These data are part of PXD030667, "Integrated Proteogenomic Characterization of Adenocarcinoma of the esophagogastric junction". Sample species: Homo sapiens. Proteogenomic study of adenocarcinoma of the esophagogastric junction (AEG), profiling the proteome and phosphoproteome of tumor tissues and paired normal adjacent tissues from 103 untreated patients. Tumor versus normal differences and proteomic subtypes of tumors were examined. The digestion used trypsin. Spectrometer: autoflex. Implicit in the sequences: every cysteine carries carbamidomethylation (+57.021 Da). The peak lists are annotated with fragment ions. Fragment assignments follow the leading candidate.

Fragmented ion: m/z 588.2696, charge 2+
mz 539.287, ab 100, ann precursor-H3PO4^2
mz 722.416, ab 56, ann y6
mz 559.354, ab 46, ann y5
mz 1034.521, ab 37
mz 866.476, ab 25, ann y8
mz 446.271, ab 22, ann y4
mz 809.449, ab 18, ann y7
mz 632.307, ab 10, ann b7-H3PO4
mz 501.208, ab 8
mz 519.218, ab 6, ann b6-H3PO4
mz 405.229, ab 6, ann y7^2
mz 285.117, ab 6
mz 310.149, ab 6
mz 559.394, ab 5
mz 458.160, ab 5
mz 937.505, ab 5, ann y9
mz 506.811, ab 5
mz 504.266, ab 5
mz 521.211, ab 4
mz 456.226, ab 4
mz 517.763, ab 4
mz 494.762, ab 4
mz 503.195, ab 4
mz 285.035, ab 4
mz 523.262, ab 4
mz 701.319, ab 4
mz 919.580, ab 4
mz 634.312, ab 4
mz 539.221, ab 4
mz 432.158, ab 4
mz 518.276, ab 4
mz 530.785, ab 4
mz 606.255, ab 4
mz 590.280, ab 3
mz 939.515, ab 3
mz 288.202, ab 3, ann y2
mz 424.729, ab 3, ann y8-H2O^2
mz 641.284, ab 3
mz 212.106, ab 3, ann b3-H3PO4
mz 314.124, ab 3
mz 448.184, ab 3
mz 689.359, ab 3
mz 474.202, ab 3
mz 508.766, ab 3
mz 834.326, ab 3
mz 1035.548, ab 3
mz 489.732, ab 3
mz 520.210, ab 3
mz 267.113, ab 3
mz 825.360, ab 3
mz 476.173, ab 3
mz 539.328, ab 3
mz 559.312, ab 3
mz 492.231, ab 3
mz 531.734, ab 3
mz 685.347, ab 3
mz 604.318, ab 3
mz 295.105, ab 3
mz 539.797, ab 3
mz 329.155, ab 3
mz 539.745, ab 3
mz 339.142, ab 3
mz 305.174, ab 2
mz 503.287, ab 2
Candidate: AS(+79.97)AGSYISALR
Probability: 99%
Calculated mass: 1174.5384 Da; Error: -11.6 ppm; Share of listed intensity explained: 59%; Protein: Proteasome subunit beta type-8 (PSMB8, P28062); Position in protein: 92-102; Protein's organism: Homo sapiens; Observed mass: 1174.525 Da; Order not fixed by the main ion series: A1-S2, S8-A9, L10-R11